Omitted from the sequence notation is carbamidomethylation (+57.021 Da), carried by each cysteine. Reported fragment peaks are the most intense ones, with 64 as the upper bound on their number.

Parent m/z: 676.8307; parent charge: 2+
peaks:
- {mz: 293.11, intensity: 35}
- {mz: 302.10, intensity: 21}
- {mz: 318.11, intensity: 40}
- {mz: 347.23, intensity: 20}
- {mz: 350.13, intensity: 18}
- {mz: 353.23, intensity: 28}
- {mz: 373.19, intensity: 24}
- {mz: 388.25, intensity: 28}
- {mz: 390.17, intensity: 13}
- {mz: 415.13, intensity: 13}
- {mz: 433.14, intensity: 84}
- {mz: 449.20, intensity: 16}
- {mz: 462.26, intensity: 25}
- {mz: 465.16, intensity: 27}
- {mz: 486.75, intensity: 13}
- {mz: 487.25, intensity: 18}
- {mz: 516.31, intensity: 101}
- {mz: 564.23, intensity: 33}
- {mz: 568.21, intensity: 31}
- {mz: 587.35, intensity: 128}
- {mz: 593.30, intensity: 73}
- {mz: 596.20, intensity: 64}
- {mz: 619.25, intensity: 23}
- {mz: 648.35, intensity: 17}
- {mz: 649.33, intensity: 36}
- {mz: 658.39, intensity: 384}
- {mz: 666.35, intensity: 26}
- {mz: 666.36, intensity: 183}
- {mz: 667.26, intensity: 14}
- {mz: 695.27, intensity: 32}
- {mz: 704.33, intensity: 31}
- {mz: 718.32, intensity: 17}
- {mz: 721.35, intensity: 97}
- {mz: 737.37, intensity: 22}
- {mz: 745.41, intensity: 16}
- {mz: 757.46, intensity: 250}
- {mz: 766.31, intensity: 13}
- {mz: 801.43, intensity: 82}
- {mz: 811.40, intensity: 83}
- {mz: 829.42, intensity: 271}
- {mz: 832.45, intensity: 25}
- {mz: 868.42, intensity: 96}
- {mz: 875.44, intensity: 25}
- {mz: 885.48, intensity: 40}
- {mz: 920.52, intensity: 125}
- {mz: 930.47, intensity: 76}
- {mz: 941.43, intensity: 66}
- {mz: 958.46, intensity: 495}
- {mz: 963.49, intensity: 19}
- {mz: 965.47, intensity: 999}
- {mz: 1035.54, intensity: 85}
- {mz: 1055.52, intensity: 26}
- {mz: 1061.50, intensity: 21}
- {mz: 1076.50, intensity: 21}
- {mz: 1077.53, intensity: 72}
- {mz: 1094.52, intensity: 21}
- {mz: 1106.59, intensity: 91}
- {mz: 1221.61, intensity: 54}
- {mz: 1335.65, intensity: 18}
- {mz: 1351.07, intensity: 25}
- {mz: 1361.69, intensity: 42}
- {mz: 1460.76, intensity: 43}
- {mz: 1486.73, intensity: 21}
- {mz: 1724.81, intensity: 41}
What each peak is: 388.25 [y3 +QIK], 516.31 [y5 +GA], 587.35 [y6 +A], 658.39 [y7 +A], 757.46 [y8 +V], 920.52 [y9 +Y], 1035.54 [y10 +D], 1106.59 [y11 +A], 1221.61 [y12 +D], 318.11 [b3 +MDA], 433.14 [b4 +D], 596.20 [b5 +Y], 695.27 [b6 +V], 766.31 [b7 +A], 415.13 [b4-H2O], 568.21 [a5], 302.10 [internal-DAD], 350.13 [internal-ADY], 449.20 [internal-ADYV], 465.16 [internal-DADY]
Sequence: MDADYVAAGAQIK, probability 99%
Molecular formula: C58H93N15O20S; Precursor mass error: +2.0 ppm; Share of listed intensity explained: 32%; Backbone bonds with an ion: 9 of 12; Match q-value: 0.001; Peptide ends: one end was not made by the enzyme; Residues the ladder does not order: G9-A10, Q11-K13

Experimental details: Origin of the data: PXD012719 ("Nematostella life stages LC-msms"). The sample was prepared from Nematostella vectensis. The proteins had been digested by trypsin. Analysis was carried out on Q Exactive. Multiply charged fragments may be listed at their singly charged m/z, since the data were charge-deconvoluted.